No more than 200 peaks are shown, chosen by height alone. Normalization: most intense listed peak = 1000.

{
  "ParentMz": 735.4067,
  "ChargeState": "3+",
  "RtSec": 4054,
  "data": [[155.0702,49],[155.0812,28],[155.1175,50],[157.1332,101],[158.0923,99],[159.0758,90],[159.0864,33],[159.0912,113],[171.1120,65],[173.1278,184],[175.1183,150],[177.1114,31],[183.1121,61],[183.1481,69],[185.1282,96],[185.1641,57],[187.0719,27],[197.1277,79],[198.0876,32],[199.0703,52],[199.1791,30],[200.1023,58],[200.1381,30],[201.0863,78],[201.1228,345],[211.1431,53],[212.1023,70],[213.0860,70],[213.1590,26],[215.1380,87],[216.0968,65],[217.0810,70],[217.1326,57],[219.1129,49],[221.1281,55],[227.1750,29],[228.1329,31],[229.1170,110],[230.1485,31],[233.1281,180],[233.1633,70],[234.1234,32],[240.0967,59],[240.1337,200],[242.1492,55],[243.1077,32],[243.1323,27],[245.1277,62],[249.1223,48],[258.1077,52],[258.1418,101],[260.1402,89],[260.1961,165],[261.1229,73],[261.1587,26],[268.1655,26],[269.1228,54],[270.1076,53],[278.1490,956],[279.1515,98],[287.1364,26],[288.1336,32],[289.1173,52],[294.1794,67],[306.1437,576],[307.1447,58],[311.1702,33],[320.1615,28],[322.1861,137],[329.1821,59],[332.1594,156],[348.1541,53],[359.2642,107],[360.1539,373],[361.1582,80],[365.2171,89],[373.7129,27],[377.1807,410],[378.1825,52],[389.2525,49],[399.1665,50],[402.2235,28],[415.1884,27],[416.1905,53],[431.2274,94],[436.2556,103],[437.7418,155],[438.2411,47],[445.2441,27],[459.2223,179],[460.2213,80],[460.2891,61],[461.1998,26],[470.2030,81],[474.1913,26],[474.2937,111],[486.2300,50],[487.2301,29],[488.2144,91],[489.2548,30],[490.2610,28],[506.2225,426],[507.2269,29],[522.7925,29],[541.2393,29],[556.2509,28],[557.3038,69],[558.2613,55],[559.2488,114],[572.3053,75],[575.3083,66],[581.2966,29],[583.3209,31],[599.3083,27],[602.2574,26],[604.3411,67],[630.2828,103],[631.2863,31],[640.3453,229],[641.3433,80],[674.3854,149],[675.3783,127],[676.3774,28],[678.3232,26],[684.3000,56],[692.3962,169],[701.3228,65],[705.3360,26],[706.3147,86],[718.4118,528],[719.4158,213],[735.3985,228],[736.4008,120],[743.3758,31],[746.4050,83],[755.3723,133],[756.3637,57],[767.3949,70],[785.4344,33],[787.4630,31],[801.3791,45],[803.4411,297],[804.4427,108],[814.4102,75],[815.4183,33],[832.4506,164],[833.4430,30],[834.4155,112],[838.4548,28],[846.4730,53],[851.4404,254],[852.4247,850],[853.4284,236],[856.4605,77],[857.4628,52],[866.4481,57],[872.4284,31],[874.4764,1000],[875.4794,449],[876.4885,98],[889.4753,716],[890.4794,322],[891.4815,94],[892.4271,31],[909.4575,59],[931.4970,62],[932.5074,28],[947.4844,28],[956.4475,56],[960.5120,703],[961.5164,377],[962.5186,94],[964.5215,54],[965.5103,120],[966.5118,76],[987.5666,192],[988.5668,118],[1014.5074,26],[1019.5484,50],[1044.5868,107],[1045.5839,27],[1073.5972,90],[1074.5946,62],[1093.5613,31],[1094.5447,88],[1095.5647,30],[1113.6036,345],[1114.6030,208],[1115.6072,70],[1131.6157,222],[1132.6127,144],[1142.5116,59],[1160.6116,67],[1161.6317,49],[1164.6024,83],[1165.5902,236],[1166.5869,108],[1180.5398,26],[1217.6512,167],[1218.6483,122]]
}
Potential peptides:
1. KFLAGSAAGAIGSIAGNPFDVLK, firm, 99%
Modified residues: none | Formula: C101H162N26O29 | Calculated monoisotopic mass: 2203.2001 Da | Bond coverage: 17 of 22 | From protein: Uncharacterized protein (PTTT1_LOCUS12726, A0A8J9S1X8) | Taxon: Phaeodactylum tricornutum | Residues whose order the peaks leave open: K1-L3, G5-S6, P18-F19, L22-K23
Assignments: 198.0876 int. AGS-H2O, 200.1023 int. AAG, 216.0968 int. AGS, 240.1337 int. IGS-H2O, 242.1492 int. LAG, 243.1077 int. AGN, 258.1418 int. IGS, 260.1961 y2, 269.1228 int. GNP, 287.1364 int. AGSA, 329.1821 int. LAGS, 359.2642 y3, 360.1539 int. PFD, 361.1582 int. PFD M+1, 373.7129 b8 2+, 389.2525 b3, 402.2235 b9 2+, 416.1905 int. GNPF, 437.7418 b10 2+, 438.2411 b10 2+ M+1, 445.2441 y8 2+, 459.2223 int. PFDV, 460.2213 int. PFDV M+1, 460.2891 b4, 474.2937 y4, 522.7925 b12 2+, 557.3038 b13-H2O 2+, 572.3053 y11-NH3 2+, 604.3411 b6, 675.3783 b7, 676.3774 b7 M+1, 718.4118 y6, 719.4158 y6 M+1, 746.4050 b8, 785.4344 b9-H2O, 803.4411 b9, 804.4427 b9 M+1, 832.4506 y7, 856.4605 b10-H2O, 857.4628 b10-H2O M+1, 874.4764 b10, 875.4794 b10 M+1, 876.4885 b10 M+2, 889.4753 y8, 890.4794 y8 M+1, 891.4815 y8 M+2, 960.5120 y9, 961.5164 y9 M+1, 962.5186 y9 M+2, 987.5666 b11, 988.5668 b11 M+1, 1044.5868 b12, 1045.5839 b12 M+1, 1073.5972 y10, 1074.5946 y10 M+1, 1113.6036 b13-H2O, 1114.6030 b13-H2O M+1, 1115.6072 b13-H2O M+2, 1131.6157 b13, 1132.6127 b13 M+1, 1160.6116 y11, 1217.6512 y12, 1218.6483 y12 M+1

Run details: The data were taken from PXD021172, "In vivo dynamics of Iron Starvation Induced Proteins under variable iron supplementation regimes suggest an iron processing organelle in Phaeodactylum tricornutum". This sample is of Phaeodactylum tricornutum origin. Sample details: material: cells. Enzymatic digestion was performed using trypsin. Acquisition instrument: Q Exactive Plus.